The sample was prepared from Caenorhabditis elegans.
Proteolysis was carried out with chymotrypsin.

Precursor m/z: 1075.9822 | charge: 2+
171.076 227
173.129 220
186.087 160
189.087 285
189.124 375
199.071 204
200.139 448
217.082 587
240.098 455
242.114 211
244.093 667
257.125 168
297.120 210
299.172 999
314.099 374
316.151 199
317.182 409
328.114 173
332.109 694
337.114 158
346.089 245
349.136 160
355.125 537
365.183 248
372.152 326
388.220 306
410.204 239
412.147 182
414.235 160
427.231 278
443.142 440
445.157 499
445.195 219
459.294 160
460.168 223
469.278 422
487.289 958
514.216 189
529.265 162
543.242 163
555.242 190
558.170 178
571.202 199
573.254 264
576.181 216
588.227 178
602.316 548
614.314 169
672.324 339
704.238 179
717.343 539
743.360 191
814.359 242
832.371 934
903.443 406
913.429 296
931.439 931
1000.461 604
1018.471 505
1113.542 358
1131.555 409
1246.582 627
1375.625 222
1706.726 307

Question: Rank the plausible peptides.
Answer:
1. TSAKVDDDVSIDESEDQQGL (0.99)

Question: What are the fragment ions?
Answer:
b2-H2O+: 171.076
int(QG): 186.087
b2+: 189.087
y2+: 189.124
int(ES-H2O): 199.071
int(AK): 200.139
int(ES): 217.082
b3-H2O+: 242.114
int(DQ): 244.093
int(QQ): 257.125
y3-H2O+: 299.172
int(DES-H2O): 314.099
int(SID): 316.151
y3+: 317.182
int(DES): 332.109
int(DDD): 346.089
int(DQQ): 372.152
b4+: 388.220
int(AKVD): 414.235
y4-H2O+: 427.231
int(VDDD): 445.157
int(SIDE): 445.195
a5+: 459.294
int(SEDQ): 460.168
b5-H2O+: 469.278
b5+: 487.289
y5-NH3+: 543.242
b6+: 602.316
b7+: 717.343
b8-H2O+: 814.359
b8+: 832.371
a9+: 903.443
b9-H2O+: 913.429
b9+: 931.439
b10-H2O+: 1000.461
b10+: 1018.471
b11-H2O+: 1113.542
b11+: 1131.555
b12+: 1246.582
b13+: 1375.625
b16+: 1706.726

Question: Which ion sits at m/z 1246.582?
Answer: The peak at m/z 1246.582 belongs to b12+, i.e. the first 12 residues (TSAKVDDDVSID), charge 1+.

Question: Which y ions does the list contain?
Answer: y2 and y3.

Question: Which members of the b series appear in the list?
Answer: b2, b4, b5, b6, b7, b8, b9, b10, b11, b12, b13 and b16.